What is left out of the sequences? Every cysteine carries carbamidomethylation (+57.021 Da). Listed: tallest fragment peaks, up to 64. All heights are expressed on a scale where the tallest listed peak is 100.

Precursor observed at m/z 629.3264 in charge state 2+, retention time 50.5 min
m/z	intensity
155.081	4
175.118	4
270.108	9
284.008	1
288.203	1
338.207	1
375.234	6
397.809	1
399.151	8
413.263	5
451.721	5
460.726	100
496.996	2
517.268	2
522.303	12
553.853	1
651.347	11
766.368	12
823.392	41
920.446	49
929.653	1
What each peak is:
ion	m/z
internal PG	155.081
y1	175.118
internal PGD	270.108
y2	288.203
b3	338.207
y3	375.234
internal PGDE	399.151
y8-H2O^2	451.721
y8^2	460.726
y9^2	517.268
y4	522.303
y5	651.347
y6	766.368
y7	823.392
y8	920.446
Suggested sequence: [-17.0265]-QLLPGDEFSLR
Reliability: confident
Alternatives: nothing close
Mods: cyclisation to pyroglutamate on the N-terminus | Chemical formula: C57H88N14O18 | Monoisotopic mass: 1256.6401 Da | Share of listed intensity explained: 96% | Bond coverage: 9 of 10 | Organism: Homo sapiens

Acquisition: The sample was obtained from Homo sapiens. Protease used: trypsin. Acquired with HCD fragmentation.